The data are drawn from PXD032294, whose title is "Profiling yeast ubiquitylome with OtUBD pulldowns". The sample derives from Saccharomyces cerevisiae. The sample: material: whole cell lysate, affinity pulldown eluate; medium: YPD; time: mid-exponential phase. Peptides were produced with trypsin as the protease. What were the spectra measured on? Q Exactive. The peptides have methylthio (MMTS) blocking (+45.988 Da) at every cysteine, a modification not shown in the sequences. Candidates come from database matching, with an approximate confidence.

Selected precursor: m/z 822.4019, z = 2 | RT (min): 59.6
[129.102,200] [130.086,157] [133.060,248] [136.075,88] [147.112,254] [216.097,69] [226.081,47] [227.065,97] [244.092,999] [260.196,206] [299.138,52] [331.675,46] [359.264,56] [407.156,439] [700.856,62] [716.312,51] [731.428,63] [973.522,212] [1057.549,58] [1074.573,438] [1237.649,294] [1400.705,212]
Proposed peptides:
- DQYYTNQKEDVLK (secure, 99%)
Chemical formula: C72H110N18O26 | Monoisotopic mass: 1642.7839 Da | Order taken from the database: D1-Q2, N6-Q7, K8-D10
Assigned peaks:
147.112: y1 +K
260.196: y2 +L
359.264: y3 +V
731.428: y6 +KED
973.522: y8 +NQ
1074.573: y9 +T
1237.649: y10 +Y
1400.705: y11 +Y
700.856: y11²⁺
244.092: b2 +DQ
407.156: b3 +Y
129.102: y1-H2O
130.086: y1-NH3
1057.549: y9-NH3
226.081: b2-H2O
227.065: b2-NH3
216.097: a2
136.075: immonium Y